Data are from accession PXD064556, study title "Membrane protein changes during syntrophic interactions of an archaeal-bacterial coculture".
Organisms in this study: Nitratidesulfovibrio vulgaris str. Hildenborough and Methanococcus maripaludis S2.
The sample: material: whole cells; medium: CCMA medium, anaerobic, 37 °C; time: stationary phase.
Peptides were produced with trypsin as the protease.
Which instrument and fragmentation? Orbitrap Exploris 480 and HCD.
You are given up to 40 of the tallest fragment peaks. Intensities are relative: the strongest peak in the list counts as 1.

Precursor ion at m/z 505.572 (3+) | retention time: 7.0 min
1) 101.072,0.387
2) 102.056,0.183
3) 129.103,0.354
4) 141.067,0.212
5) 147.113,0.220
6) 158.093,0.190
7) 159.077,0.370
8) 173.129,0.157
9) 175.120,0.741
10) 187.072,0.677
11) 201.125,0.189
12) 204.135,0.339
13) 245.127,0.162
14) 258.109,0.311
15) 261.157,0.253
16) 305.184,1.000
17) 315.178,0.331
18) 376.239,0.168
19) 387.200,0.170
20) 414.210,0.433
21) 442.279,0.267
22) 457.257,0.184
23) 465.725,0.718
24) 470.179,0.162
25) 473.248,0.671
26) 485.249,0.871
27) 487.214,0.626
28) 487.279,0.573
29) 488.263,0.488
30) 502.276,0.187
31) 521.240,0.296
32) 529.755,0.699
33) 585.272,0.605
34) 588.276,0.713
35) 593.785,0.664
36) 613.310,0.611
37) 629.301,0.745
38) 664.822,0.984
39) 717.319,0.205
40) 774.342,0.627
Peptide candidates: no confident match
Precursor neutral mass: 1513.694 Da